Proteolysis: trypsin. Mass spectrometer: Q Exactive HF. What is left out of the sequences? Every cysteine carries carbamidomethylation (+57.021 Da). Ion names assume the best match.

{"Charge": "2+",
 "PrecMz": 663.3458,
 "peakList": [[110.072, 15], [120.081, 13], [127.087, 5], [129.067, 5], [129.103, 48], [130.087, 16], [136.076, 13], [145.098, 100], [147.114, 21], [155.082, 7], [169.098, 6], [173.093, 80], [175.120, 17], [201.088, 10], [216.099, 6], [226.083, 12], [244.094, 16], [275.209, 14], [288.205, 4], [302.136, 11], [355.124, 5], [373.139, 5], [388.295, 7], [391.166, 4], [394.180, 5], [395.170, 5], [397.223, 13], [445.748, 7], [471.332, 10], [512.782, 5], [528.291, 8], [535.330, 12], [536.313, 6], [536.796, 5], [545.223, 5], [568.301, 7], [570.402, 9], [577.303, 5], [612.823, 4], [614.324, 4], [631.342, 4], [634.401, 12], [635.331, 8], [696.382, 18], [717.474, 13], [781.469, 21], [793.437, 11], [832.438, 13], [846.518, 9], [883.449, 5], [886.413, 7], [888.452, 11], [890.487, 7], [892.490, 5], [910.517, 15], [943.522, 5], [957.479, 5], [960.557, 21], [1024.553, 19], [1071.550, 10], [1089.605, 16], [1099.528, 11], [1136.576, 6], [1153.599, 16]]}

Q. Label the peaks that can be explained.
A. 147.114 y1 +K, 275.209 y2 +K, 388.295 y3 +L, 535.330 y4 +M(ox), 634.401 y5 +V, 781.469 y6 +F, 910.517 y7 +E, 1024.553 y8 +N, 512.782 y8^2+, 1153.599 y9 +E, 577.303 y9^2+, 612.823 y10^2+ +A, 173.093 b2 +TA, 302.136 b3 +E, 545.223 b5 +NE, 129.103 y1-18, 130.087 y1-17, 471.332 y4-64, 570.402 y5-64, 717.474 y6-64, 846.518 y7-64, 960.557 y8-64, 1089.605 y9-64, 1136.576 y9-17, 568.301 y9-18^2+, 155.082 b2-18, 145.098 a2, 631.342 prec-64^2+, 201.088 internal AE, 216.099 internal EN-28, 226.083 internal EN-18, 244.094 internal EN, 373.139 internal ENE, 391.166 internal NEF, 394.180 internal FVM(ox), 120.081 immonium F

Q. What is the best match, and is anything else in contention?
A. TAENEFVM(ox)LKK - very strong

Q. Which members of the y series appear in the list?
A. y1, y2, y3, y4, y5, y6, y7, y8, y9 and y10.

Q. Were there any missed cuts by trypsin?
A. The peptide has 1, after K10.